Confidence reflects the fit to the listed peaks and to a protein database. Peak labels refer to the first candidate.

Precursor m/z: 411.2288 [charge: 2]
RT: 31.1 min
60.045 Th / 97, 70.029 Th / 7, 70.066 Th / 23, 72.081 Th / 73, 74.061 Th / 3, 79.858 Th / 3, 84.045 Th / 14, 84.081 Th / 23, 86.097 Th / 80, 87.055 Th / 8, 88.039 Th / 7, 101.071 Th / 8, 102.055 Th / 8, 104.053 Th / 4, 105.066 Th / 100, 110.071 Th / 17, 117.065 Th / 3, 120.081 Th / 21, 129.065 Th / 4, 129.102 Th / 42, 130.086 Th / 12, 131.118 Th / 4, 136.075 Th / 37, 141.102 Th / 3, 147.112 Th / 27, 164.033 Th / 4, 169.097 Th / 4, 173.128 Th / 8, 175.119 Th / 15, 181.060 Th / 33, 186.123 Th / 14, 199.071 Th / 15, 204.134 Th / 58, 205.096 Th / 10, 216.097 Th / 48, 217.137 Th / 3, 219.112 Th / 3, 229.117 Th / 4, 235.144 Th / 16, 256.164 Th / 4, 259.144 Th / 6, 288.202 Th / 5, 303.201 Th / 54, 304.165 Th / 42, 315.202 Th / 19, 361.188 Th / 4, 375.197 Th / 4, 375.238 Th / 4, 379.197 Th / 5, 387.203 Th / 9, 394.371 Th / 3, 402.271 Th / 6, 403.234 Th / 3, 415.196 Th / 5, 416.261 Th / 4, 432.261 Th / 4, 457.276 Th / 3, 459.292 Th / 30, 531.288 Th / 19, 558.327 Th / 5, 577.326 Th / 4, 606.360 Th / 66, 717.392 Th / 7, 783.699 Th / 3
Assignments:
a1 60.045
Imm-V 72.081
Imm-Q-NH3 84.045
Imm-K-NH3 84.081
Imm-Q 101.071
Imm-F 120.081
y1-H2O 129.102
y1-NH3 130.086
y1 147.112
y2-H2O 186.123
b2-NH3 199.071
y2 204.134
internal-FG 205.096
b2 216.097
internal-GVV 256.164
y3 303.201
internal-FGV 304.165
y4 402.271
internal-FGVV 403.234
y5 459.292
y6 606.360
y7-NH3 717.392
Leading candidate: SQFGVVGK, probability 0.99
Modified residues: none
Error: -1.5 ppm
Explained intensity: 57%
Backbone bonds with an ion: 6 of 7
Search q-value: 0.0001
Source protein: Fusion; RNA binding protein, putative (G4LVS7)
Residues: 236-243
Organism: Schistosoma mansoni

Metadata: Sampled organism(s): Schistosoma mansoni. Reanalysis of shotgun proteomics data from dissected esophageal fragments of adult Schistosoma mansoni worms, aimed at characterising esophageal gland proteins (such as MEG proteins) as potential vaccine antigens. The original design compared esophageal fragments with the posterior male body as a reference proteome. Sample details: material: esophageal fragment of adult worm; time: adult, 45 days after mouse infection. Cleavage enzyme: trypsin. Spectrometer: Q Exactive HF.